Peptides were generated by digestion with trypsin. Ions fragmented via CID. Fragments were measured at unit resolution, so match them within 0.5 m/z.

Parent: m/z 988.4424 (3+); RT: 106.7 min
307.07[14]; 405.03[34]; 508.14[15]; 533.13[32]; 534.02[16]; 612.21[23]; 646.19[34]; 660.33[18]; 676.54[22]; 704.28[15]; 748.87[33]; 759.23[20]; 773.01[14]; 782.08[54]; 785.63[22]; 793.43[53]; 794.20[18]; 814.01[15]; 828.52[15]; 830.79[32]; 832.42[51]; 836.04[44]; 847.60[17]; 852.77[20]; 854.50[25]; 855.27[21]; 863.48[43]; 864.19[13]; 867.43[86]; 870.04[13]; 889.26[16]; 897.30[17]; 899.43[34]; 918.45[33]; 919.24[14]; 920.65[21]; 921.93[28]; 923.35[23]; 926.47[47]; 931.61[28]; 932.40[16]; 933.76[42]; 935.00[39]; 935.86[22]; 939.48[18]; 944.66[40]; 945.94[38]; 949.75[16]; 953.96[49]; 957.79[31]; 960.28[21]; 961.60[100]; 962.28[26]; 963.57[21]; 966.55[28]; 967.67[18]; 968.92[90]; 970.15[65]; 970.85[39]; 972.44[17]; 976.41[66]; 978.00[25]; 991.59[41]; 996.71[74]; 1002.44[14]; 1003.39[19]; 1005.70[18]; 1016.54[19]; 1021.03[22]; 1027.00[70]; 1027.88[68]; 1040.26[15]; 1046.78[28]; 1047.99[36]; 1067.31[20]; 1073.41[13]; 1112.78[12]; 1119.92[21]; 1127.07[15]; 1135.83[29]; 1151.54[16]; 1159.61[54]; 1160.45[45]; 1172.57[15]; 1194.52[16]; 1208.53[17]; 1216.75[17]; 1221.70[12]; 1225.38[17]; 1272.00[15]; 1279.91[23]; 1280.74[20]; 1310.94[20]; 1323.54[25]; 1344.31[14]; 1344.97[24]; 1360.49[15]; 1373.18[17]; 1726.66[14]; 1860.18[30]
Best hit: [+57.0215]-NFEMC[+57.0215]QEFEQNASAFLQWIQETR - likely
Assignments: y_3 = 405.03, y_4 = 533.13, y_5 = 646.19, y_6 = 832.42, y_8 = 1073.41, y_21^2+ = 1323.54, b_6 = 867.43, b_12^2+ = 793.43, b_15^2+ = 945.94, b_16^2+ = 1002.44, b_18^2+ = 1159.61, b_21^2+ = 1344.97, b_11-H2O^2+ = 748.87, b_14-H2O^2+ = 863.48